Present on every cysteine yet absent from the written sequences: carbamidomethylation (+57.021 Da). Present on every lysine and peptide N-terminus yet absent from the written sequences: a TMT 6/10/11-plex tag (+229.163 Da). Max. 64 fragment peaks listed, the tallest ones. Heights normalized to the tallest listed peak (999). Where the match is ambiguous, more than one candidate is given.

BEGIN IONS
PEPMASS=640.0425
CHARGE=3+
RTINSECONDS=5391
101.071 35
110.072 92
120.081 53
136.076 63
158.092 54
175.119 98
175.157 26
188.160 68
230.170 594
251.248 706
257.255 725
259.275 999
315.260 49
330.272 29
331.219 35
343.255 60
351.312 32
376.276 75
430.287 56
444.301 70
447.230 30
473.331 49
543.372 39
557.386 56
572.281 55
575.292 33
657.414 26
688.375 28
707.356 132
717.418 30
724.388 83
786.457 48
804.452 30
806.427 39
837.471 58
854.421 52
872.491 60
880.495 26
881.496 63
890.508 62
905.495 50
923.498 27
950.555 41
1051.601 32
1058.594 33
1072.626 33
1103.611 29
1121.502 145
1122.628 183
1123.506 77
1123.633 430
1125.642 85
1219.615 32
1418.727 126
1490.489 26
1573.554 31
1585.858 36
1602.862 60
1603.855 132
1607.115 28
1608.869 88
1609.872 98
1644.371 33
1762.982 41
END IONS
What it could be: {"LSLNESKIQSQGR": "90%"}
Bond coverage: 9 of 12
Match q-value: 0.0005
Protein match: Fused (MGAL_10B022898, A0A8B6E5F5)
Location: 1128-1140
Taxon: Mytilus galloprovincialis
What each peak is: Q immonium = 101.071 | y1-NH3 = 158.092 | y1 = 175.119 | intact tag = 230.170 | a1 = 315.260 | b1 = 343.255 | b2 = 430.287 | y4 = 447.230 | b3 = 543.372 | y5 = 575.292 | b4 = 657.414 | y6 = 688.375 | b5 = 786.457

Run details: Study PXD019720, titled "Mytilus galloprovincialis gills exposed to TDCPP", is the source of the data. Sample origin: Mytilus galloprovincialis. Experimental condition: run type: fraction series; material: gills; mixed conditions: control, solvent control (acetone) and TDCPP 10 µg/L at 7 and 28 days; extract: high pH reversed-phase peptide fraction; fraction: fraction 7. The proteins had been digested by trypsin. The measurements were made on LTQ Orbitrap Elite.